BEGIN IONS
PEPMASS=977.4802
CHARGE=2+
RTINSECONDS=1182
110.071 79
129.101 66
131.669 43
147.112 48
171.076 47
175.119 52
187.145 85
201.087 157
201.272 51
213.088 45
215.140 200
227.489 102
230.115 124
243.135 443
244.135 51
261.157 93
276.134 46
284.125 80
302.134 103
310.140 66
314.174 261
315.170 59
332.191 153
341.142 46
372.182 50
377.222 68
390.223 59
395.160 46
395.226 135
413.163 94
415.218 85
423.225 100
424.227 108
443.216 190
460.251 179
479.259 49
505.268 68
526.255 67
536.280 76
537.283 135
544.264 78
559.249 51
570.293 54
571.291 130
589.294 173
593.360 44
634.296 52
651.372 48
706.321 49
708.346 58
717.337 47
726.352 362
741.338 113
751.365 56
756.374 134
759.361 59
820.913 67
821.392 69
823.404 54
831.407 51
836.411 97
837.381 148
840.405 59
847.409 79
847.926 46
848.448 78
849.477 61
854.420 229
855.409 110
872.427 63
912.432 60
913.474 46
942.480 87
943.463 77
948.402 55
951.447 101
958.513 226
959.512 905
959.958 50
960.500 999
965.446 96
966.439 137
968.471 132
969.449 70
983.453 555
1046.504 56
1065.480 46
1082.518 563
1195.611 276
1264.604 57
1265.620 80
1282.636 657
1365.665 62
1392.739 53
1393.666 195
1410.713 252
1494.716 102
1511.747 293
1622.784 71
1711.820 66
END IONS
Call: LEAETQSLVEQHEQGQK, 0.99
PTMs: none | Share of listed intensity explained: 61% | Bond coverage: 15 of 16 | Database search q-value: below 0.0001 | Neutral mass: 1952.946 Da | Order not shown by the fragments: L1-E2
Annotation: immonium H at 110.071, y1-H2O at 129.101, y1 at 147.112, internal EA at 201.087, a2 at 215.140, internal TQ at 230.115, b2 at 243.135, internal AET-H2O at 284.125, internal AET at 302.134, b3 at 314.174, y3-NH3 at 315.170, y3 at 332.191, a4 at 415.218, b4 at 443.216, y4 at 460.251, b5-H2O at 526.255, b5 at 544.264, y5-H2O at 571.291, y5 at 589.294, y6-H2O at 708.346, y6 at 726.352, b7-H2O at 741.338, y13++ at 756.374, b7 at 759.361, y14++ at 820.913, b15-H2O++ at 831.407, y7-H2O at 836.411, y7-NH3 at 837.381, b15++ at 840.405, y15-H2O++ at 847.409, y7 at 854.420, b8-NH3 at 855.409, b8 at 872.427, y16-NH3++ at 912.432, y8-H2O at 965.446, y8-NH3 at 966.439, precursor-H2O++ at 968.471, y8 at 983.453, y9-NH3 at 1065.480, y9 at 1082.518, y10 at 1195.611, y11-H2O at 1264.604, y11-NH3 at 1265.620, y11 at 1282.636, b12 at 1365.665, y12-NH3 at 1393.666, y12 at 1410.713, b13 at 1494.716, y13 at 1511.747, b14 at 1622.784, y15 at 1711.820

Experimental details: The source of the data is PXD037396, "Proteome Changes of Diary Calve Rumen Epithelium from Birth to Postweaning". The sample is from Bos taurus. Experimental condition: strain: Holstein; material: rumen epithelium. Proteolysis: trypsin. Mass spectrometer Q Exactive HF, fragmentation HCD.